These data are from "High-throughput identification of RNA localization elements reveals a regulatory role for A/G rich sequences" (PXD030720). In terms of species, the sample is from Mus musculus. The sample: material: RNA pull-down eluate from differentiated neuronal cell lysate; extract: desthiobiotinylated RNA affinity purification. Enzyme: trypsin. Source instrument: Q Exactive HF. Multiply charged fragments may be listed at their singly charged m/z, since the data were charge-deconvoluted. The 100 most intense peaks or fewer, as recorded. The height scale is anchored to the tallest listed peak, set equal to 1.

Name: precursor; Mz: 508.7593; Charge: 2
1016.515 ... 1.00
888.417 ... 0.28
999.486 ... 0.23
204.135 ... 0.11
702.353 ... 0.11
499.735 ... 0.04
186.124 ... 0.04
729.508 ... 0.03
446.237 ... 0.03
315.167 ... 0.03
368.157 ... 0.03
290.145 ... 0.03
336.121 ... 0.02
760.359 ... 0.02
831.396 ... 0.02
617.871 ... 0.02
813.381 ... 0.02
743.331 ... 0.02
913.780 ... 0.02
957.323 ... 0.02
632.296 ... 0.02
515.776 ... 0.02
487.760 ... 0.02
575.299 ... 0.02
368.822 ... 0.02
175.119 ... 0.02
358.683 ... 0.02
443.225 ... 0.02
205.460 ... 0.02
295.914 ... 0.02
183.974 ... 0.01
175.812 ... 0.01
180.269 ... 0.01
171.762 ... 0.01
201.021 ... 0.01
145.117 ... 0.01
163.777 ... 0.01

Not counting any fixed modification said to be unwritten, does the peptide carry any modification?
No modification to report.

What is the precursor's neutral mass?
1015.504 Da, where the mass equals 2 times (m/z − 1.00728).

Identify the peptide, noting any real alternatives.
{"KGEGAQNQGK": "99%"}

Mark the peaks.
b2+ (186.124), y2+ (204.135), b3+ (315.167), b5+ (443.225), y4+ (446.237), y7+ (702.353), b8+ (813.381), y8+ (831.396), y9+ (888.417), p+ (1016.515)